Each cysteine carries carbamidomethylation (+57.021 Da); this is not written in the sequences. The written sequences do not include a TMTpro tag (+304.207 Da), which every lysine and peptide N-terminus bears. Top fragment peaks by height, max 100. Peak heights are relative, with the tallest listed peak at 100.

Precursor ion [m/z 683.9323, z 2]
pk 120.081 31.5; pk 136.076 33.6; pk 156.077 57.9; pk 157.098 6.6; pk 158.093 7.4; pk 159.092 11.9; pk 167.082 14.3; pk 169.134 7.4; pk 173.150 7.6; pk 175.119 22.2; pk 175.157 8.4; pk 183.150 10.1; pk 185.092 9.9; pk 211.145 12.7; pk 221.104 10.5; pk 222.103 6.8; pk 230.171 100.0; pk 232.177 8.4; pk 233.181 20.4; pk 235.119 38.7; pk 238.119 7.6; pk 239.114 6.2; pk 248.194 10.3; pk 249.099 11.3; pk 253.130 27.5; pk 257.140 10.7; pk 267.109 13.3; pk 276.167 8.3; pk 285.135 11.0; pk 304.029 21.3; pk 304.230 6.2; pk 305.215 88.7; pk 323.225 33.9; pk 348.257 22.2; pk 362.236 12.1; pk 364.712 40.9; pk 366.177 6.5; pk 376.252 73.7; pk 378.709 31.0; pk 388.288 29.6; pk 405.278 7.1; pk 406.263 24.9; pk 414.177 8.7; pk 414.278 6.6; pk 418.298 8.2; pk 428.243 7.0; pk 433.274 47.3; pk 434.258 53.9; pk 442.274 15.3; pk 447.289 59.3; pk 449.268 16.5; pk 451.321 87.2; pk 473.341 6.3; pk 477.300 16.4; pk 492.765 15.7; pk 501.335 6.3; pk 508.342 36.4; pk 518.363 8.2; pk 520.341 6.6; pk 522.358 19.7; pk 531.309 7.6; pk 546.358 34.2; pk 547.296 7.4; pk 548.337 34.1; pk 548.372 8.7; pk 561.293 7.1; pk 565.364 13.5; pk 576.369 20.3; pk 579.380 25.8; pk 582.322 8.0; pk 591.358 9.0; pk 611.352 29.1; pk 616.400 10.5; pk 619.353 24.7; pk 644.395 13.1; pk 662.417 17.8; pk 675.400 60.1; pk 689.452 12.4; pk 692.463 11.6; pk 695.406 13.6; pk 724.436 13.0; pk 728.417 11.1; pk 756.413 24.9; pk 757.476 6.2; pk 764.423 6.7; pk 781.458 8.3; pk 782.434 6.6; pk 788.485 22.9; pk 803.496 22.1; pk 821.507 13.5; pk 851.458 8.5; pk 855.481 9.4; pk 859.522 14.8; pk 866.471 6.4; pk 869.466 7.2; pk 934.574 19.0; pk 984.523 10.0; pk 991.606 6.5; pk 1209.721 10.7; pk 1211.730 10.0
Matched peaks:
451.321  y1 +K
508.342  y2 +G
579.380  y3 +A
692.463  y4 +L
821.507  y5 +E
991.606  y7 +AV
376.252  b1 +A
447.289  b2 +A
546.358  b3 +V
675.400  b4 +E
788.485  b5 +L
859.522  b6 +A
803.496  y5-H2O
348.257  a1
518.363  a3
305.215  cleaved tag
Proposed sequence: AAVELAGK
Est. probability: 0.99
Runners-up: none close
Theoretical neutral mass: 1365.8477 Da
Matched intensity: 30%
Bonds covered: 7 of 7
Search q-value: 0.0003
Neutral mass: 1365.850 Da
Order not fixed by the main ion series: none

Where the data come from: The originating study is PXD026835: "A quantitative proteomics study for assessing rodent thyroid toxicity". The sample originates from Rattus norvegicus. Recorded for this sample: strain: Wistar (RjHan:WI), male; material: liver; fraction: 1. Proteins were proteolysed with trypsin. Tandem mass spectra were obtained on Q Exactive HF by means of HCD fragmentation.